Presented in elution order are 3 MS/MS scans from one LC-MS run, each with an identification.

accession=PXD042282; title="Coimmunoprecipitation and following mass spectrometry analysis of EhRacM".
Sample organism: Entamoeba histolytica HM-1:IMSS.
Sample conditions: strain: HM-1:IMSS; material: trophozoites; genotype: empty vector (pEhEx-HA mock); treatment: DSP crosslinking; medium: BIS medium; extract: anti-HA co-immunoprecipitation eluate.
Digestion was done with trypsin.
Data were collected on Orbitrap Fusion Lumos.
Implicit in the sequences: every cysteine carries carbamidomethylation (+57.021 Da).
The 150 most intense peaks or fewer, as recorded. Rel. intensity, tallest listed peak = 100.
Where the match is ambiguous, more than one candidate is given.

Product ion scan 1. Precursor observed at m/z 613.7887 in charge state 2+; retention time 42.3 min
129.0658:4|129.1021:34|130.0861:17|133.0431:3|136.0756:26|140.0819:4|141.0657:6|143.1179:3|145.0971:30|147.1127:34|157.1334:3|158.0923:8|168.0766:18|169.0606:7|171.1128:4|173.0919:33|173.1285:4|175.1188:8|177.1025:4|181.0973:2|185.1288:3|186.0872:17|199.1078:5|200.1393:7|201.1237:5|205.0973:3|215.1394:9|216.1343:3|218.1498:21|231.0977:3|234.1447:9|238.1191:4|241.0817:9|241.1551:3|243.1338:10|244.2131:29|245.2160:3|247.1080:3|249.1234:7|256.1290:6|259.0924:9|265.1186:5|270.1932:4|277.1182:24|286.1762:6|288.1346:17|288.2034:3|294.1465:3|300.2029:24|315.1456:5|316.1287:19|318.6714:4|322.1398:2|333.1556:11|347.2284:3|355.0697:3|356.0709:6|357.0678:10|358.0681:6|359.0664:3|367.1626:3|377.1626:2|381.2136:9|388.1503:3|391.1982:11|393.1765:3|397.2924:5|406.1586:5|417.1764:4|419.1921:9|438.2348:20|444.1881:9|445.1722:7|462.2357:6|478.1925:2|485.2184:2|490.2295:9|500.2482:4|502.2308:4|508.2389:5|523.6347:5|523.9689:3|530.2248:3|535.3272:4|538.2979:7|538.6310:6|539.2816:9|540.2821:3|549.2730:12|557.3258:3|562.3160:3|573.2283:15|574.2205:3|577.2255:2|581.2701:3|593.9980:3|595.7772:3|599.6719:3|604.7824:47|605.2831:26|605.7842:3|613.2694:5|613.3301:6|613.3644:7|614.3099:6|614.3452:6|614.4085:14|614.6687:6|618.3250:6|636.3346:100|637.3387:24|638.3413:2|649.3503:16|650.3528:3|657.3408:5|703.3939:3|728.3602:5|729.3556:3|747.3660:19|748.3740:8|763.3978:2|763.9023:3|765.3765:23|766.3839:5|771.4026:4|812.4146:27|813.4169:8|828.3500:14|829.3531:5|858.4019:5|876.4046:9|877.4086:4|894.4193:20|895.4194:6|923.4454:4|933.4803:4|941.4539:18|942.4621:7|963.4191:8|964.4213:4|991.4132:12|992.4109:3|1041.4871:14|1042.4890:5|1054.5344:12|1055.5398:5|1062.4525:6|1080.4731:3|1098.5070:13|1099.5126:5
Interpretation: QGFEEPTGYAK, 0.99
Formula: C55H79N13O19; Bonds covered: 10 of 10; Protein match: Uncharacterized protein (EHI_114350, C4M8N0); Residues: 191-201
Fragment annotation:
- y1+, 147.1127
- y2+, 218.1498
- y3+, 381.2136
- y4+, 438.2348
- y5+, 539.2816
- y6+, 636.3346
- y6++, 318.6714
- y7+, 765.3765
- y8+, 894.4193
- y9+, 1041.4871
- y10+, 1098.5070
- b2+, 186.0872
- b3+, 333.1556
- y1-H2O+, 129.1021
- y1-NH3+, 130.0861
- y2-H2O+, 200.1393
- y2-NH3+, 201.1237
- y6-H2O+, 618.3250
- y7-H2O+, 747.3660
- y8-H2O+, 876.4046
- b2-H2O+, 168.0766
- b2-NH3+, 169.0606
- b3-H2O+, 315.1456
- b3-NH3+, 316.1287
- b4-H2O+, 444.1881
- b4-NH3+, 445.1722
- b5-H2O+, 573.2283
- b8-H2O+, 828.3500
- b9-H2O+, 991.4132
- b10-H2O+, 1062.4525
- a2+, 158.0923
- p-H2O++, 604.7824
- PT-CO internal, 171.1128
- GF-CO internal, 177.1025
- PT-H2O internal, 181.0973
- PT internal, 199.1078
- GF internal, 205.0973
- EE-CO internal, 231.0977
- PTG-H2O internal, 238.1191
- EE-H2O internal, 241.0817
- FE-CO internal, 249.1234
- PTG internal, 256.1290
- EE internal, 259.0924
- FE internal, 277.1182
- TGY internal, 322.1398
- FEE-H2O internal, 388.1503
- TGYA internal, 393.1765
- FEE internal, 406.1586
- PTGY internal, 419.1921
- PTGYA internal, 490.2295
- Imm-Y, 136.0756
- y5+ 13C, 540.2821
- p-H2O++ 13C, 605.2831
- p-H2O++ 13C2, 605.7842
- y6+ 13C, 637.3387
- y6+ 13C2, 638.3413
- y7-H2O+ 13C, 748.3740
- y7+ 13C, 766.3839
- b8-H2O+ 13C, 829.3531
- y8-H2O+ 13C, 877.4086
- y8+ 13C, 895.4194
- b9-H2O+ 13C, 992.4109
- y9+ 13C, 1042.4890
- y10+ 13C, 1099.5126

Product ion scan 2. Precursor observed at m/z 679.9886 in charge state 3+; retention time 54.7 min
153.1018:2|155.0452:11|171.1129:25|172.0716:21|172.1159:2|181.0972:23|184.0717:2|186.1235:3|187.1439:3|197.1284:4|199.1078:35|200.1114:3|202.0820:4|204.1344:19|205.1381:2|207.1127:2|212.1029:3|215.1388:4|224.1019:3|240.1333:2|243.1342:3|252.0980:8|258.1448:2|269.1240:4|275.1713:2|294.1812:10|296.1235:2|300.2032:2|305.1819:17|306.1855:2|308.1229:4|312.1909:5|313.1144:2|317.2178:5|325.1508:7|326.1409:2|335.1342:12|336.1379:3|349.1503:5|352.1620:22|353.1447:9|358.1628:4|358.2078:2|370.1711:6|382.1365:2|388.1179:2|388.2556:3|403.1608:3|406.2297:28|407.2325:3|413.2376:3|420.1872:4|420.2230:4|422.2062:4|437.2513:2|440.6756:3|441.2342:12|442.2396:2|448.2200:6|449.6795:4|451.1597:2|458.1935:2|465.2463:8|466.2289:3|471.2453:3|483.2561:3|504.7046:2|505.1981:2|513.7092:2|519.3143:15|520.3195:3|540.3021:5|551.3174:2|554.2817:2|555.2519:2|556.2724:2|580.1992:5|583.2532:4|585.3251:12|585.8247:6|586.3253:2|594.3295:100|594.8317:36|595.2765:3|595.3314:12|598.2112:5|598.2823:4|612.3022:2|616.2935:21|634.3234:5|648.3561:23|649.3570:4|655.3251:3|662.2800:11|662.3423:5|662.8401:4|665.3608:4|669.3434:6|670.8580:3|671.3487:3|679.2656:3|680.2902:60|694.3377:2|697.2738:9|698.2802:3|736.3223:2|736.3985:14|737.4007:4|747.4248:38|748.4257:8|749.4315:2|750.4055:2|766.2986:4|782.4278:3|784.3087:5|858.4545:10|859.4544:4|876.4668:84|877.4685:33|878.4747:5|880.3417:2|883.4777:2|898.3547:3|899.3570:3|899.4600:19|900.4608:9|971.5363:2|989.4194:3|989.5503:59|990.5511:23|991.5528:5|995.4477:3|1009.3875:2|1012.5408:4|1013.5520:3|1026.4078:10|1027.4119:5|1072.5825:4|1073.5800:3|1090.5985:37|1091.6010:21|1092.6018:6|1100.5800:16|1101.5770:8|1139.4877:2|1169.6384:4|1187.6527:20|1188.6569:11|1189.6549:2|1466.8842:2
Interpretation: EDHSEVSNQLYANYAIGK, 0.90
Formula: C88H132N24O32; Bonds covered: 13 of 17; Protein match: Vacuolar proton pump subunit B (EHI_189850, A0A8U0WP39); Residues: 390-407
Fragment annotation:
- y2+, 204.1344
- y3+, 317.2178
- y4+, 388.2556
- y5+, 551.3174
- y6+, 665.3608
- y7+, 736.3985
- y8+, 899.4600
- y9+, 1012.5408
- y12++, 671.3487
- b3+, 382.1365
- b5+, 598.2112
- b6+, 697.2738
- b7+, 784.3087
- b8+, 898.3547
- b8++, 449.6795
- b9+, 1026.4078
- b9++, 513.7092
- b10+, 1139.4877
- y2-H2O+, 186.1235
- y12-H2O++, 662.3423
- b4-H2O+, 451.1597
- b5-H2O+, 580.1992
- b7-H2O+, 766.2986
- b8-H2O+, 880.3417
- b8-H2O++, 440.6756
- b9-NH3+, 1009.3875
- b9-H2O++, 504.7046
- b9-NH3++, 505.1981
- y2+ 13C, 205.1381
- y12-H2O++ 13C, 662.8401
- b6+ 13C, 698.2802
- y7+ 13C, 737.4007
- b8+ 13C, 899.3570
- y8+ 13C, 900.4608
- y9+ 13C, 1013.5520
- b9+ 13C, 1027.4119
Likely also present: GNPTIEVEITTGK (2+), giving b2+ 172.0716, b3+ 269.1240, y3+ 305.1819, b4+ 370.1711, y4+ 406.2297, b5+ 483.2561, y5+ 519.3143, b6+ 612.3022, y6+ 648.3561, y7+ 747.4248, y8+ 876.4668, y9+ 989.5503, y10+ 1090.5985, y11+ 1187.6527

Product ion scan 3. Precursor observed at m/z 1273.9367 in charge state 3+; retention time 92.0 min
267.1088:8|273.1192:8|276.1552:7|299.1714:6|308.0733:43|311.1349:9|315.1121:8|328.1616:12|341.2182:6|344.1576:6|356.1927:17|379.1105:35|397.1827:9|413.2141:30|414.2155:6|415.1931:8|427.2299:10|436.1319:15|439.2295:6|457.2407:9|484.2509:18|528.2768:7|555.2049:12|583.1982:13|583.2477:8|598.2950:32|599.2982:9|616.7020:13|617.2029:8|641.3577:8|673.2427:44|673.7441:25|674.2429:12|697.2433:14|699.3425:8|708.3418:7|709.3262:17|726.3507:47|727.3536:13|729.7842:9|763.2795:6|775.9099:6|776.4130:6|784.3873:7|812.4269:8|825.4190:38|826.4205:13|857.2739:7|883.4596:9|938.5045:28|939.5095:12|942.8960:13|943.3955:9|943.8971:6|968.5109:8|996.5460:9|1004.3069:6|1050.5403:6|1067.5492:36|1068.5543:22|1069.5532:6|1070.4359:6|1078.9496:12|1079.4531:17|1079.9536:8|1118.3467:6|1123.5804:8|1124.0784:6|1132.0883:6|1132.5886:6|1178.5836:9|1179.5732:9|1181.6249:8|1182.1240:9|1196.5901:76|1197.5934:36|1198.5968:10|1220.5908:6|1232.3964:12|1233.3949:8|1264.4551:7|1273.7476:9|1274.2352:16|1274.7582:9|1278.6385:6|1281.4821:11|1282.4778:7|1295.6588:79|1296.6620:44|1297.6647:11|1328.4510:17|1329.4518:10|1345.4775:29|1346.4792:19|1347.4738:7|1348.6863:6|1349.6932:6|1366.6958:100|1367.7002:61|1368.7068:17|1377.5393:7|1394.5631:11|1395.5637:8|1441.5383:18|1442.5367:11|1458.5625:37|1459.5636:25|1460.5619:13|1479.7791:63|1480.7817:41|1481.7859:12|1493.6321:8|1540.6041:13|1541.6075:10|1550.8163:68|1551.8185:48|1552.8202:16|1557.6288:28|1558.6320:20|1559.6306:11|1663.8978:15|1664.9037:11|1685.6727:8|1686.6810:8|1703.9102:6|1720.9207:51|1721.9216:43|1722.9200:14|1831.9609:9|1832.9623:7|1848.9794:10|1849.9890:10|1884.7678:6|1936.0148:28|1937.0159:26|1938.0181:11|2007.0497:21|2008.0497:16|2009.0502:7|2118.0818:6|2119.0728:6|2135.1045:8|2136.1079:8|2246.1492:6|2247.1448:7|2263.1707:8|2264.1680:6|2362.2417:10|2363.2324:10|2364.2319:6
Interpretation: M(ox)CAGFNCM(ox)NNLIVQQASQGLALAVEELVQNAHEK, 0.99
Formula: C159H259N47O54S4; Bonds covered: 31 of 33; Protein match: Phosphoglucomutase/phosphomannomutase family protein (EHI_185280, C4M3Z6); Residues: 66-99
Fragment annotation:
- y2+, 276.1552
- y3+, 413.2141
- y4+, 484.2509
- y5+, 598.2950
- y6+, 726.3507
- y7+, 825.4190
- y8+, 938.5045
- y9+, 1067.5492
- y10+, 1196.5901
- y11+, 1295.6588
- y12+, 1366.6958
- y13+, 1479.7791
- y14+, 1550.8163
- y14++, 775.9099
- y15+, 1663.8978
- y16+, 1720.9207
- y17+, 1848.9794
- y18+, 1936.0148
- y18++, 968.5109
- y19+, 2007.0497
- y20+, 2135.1045
- y21+, 2263.1707
- y21++, 1132.0883
- y22+, 2362.2417
- y22++, 1181.6249
- b2+, 308.0733
- b3+, 379.1105
- b4+, 436.1319
- b5+, 583.1982
- b6+, 697.2433
- b7+, 857.2739
- b8+, 1004.3069
- b9+, 1118.3467
- b10+, 1232.3964
- b11+, 1345.4775
- b12+, 1458.5625
- b13+, 1557.6288
- y6-H2O+, 708.3418
- y6-NH3+, 709.3262
- y10-H2O+, 1178.5836
- y10-NH3+, 1179.5732
- y11-NH3+, 1278.6385
- y12-H2O+, 1348.6863
- y16-NH3+, 1703.9102
- y17-NH3+, 1831.9609
- y20-NH3+, 2118.0818
- y21-NH3+, 2246.1492
- y21-NH3++, 1123.5804
- b3-CH4SO+, 315.1121
- b11-CH4SO+, 1281.4821
- b11-NH3+, 1328.4510
- b12-CH4SO+, 1394.5631
- b12-NH3+, 1441.5383
- b13-CH4SO+, 1493.6321
- b13-NH3+, 1540.6041
- a5+, 555.2049
- HE internal, 267.1088
- SQG internal, 273.1192
- QGL internal, 299.1714
- QQA internal, 328.1616
- NLI internal, 341.2182
- ASQG internal, 344.1576
- VQQ internal, 356.1927
- QQAS internal, 415.1931
- VQQA internal, 427.2299
- y3+ 13C, 414.2155
- y5+ 13C, 599.2982
- y6+ 13C, 727.3536
- y14++ 13C, 776.4130
- y7+ 13C, 826.4205
- y8+ 13C, 939.5095
- y9+ 13C, 1068.5543
- y9+ 13C2, 1069.5532
- y21-NH3++ 13C, 1124.0784
- y21++ 13C, 1132.5886
- y22++ 13C, 1182.1240
- y10+ 13C, 1197.5934
- y10+ 13C2, 1198.5968
- b10+ 13C, 1233.3949
- b11-CH4SO+ 13C, 1282.4778
- y11+ 13C, 1296.6620
- y11+ 13C2, 1297.6647
- b11-NH3+ 13C, 1329.4518
- b11+ 13C, 1346.4792
- b11+ 13C2, 1347.4738
- y12-H2O+ 13C, 1349.6932
- y12+ 13C, 1367.7002
- y12+ 13C2, 1368.7068
- b12-CH4SO+ 13C, 1395.5637
- b12-NH3+ 13C, 1442.5367
- b12+ 13C, 1459.5636
- b12+ 13C2, 1460.5619
- y13+ 13C, 1480.7817
- y13+ 13C2, 1481.7859
- b13-NH3+ 13C, 1541.6075
- y14+ 13C, 1551.8185
- y14+ 13C2, 1552.8202
- b13+ 13C, 1558.6320
- b13+ 13C2, 1559.6306
- y15+ 13C, 1664.9037
- y16+ 13C, 1721.9216
- y16+ 13C2, 1722.9200
- y17-NH3+ 13C, 1832.9623
- y17+ 13C, 1849.9890
- y18+ 13C, 1937.0159
- y18+ 13C2, 1938.0181
- y19+ 13C, 2008.0497
- y19+ 13C2, 2009.0502
- y20-NH3+ 13C, 2119.0728
- y20+ 13C, 2136.1079
- y21-NH3+ 13C, 2247.1448
- y21+ 13C, 2264.1680
- y22+ 13C, 2363.2324
- y22+ 13C2, 2364.2319